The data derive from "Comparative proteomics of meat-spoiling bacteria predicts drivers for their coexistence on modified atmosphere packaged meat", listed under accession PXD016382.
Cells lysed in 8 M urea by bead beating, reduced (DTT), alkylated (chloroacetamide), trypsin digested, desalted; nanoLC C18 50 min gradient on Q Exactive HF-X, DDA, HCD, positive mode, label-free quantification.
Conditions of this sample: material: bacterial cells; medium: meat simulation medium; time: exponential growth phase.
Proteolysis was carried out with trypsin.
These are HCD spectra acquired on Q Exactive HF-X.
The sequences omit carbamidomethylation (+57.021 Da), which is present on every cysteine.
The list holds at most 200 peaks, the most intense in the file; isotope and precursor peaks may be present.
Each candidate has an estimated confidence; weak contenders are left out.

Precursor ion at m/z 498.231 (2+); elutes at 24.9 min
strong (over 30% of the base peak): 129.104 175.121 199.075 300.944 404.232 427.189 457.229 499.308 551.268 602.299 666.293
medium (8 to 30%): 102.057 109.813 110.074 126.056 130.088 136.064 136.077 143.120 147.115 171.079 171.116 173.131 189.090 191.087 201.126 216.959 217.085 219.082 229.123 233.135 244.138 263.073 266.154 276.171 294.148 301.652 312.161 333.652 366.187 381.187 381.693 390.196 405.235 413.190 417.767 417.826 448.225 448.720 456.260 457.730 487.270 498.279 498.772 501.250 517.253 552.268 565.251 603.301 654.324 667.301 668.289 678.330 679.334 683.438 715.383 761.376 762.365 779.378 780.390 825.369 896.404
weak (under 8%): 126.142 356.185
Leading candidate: ESIDM(+15.99)GATR
Chance of being right: 90%
Modified residues: oxidation on M5 | Formula: C38H66N12O17S | Calculated mass: 994.4390 Da | Matched intensity: 48% | Cleavages seen: 6 of 8 | Protein match: Adenosine deaminase (add, A0AAW9JYD5) | Organism: Carnobacterium maltaromaticum | Precursor neutral mass: 994.447 Da | Order taken from the database: E1-S2, G6-A7
Peaks accounted for: y4 404.232; y6 666.293; y6-CH4SO 602.299; y5 551.268; y1 175.121; b4-H2O 427.189; b2-H2O 199.075; y6 M+1 667.301; y5-CH4SO 487.270; b2 217.085; y7 779.378; y4 M+1 405.235; y2 276.171; a2 189.090; y7-H2O++ 381.187; y7-CH4SO 715.383; y6++ 333.652; y7-H2O 761.376; y6-CH4SO M+1 603.301; y6-CH4SO++ 301.652; b3-H2O 312.161; y7-H2O++ M+1 381.693; y5 M+1 552.268; a1 102.057; y7++ 390.196; y7-NH3 762.365
Probable second peptide in the scan: VAM(+15.99)IQM(+15.99)DR, 2+, precursor 498.24. Ions: b2 171.116; y4 565.251; y5 678.330; y6 825.369; y7 896.404